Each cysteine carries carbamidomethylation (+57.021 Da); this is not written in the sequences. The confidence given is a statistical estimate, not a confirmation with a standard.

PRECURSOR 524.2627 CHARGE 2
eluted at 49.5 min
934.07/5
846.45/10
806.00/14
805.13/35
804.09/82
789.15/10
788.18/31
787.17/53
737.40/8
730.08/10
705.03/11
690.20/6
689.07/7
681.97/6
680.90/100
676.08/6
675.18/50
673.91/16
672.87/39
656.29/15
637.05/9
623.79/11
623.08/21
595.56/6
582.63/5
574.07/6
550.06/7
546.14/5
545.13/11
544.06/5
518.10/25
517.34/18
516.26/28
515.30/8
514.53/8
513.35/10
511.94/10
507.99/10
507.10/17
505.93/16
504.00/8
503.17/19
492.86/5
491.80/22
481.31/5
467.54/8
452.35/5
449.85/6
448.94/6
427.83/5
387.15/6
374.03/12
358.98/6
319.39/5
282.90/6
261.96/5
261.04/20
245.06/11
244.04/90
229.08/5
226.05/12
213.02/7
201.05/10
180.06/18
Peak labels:
| m/z | ion |
|---|---|
| 244.04 | y2 |
| 804.09 | b6 |
| 787.17 | y6 |
| 805.13 | b6 iso1 |
| 788.18 | y6 iso1 |
| 261.04 | b2 |
| 503.17 | b4 |
| 374.03 | b3 |
| 226.05 | y2-H2O |
| 545.13 | y4 |
| 515.30 | parent-H2O^2+ |
| 504.00 | b4 iso1 |
| 467.54 | y7^2+ |
| 689.07 | b5 |
| 358.98 | y3 |
| 546.14 | y4 iso1 |
Assignment: IM(+15.99)LEWDPK (99%)
Molecular formula: C48H74N10O14S
Share of listed intensity explained: 39%
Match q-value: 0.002
Measured neutral mass: 1046.511 Da
Order taken from the database: P7-K8

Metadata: Digestion was done with trypsin. MS/MS fragmentation: CID. Fragment m/z values are accurate only to about 0.5.